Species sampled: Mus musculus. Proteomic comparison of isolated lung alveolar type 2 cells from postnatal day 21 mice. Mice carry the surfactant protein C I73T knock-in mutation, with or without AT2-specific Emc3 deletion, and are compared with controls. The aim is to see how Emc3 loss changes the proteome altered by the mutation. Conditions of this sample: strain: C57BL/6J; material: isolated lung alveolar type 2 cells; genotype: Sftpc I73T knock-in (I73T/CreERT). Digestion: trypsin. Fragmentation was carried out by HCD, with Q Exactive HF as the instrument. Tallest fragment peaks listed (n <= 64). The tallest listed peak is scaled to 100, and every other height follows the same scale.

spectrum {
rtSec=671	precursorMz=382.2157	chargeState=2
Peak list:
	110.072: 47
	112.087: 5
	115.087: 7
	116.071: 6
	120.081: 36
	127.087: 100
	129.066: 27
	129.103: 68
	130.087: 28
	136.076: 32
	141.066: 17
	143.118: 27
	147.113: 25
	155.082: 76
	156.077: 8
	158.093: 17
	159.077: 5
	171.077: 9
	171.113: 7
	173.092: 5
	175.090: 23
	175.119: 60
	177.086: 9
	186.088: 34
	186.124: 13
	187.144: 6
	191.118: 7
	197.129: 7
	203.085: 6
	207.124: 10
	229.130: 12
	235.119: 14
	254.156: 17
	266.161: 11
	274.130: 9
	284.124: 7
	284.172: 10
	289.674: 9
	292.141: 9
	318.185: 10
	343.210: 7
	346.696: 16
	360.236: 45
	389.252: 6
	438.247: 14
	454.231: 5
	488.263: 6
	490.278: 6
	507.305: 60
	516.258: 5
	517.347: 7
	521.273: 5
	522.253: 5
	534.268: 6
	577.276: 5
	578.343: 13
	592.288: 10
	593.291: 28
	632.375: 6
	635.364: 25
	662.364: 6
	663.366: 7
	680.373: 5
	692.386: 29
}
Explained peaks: [(112.087, "Imm-R-NH3"), (120.081, "Imm-F"), (129.066, "b2"), (158.093, "a3"), (175.119, "y1"), (186.088, "b3"), (254.156, "y4++"), (289.674, "y5++"), (318.185, "y6++"), (343.210, "y3-NH3"), (346.696, "y7++"), (360.236, "y3"), (490.278, "y4-NH3"), (507.305, "y4"), (578.343, "y5"), (635.364, "y6"), (692.386, "y7")]
Possible sequences:
#1 AGGAFGKR, probability 0.99
Modified residues: none
Elemental formula: C33H54N12O9
Precursor error: +4.2 ppm
Cleavages seen: 6 of 7
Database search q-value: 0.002
From protein: ATPase inhibitor, mitochondrial (Atp5if1, O35143)
Residues: 43-50
Residues the ladder does not order: G6-K7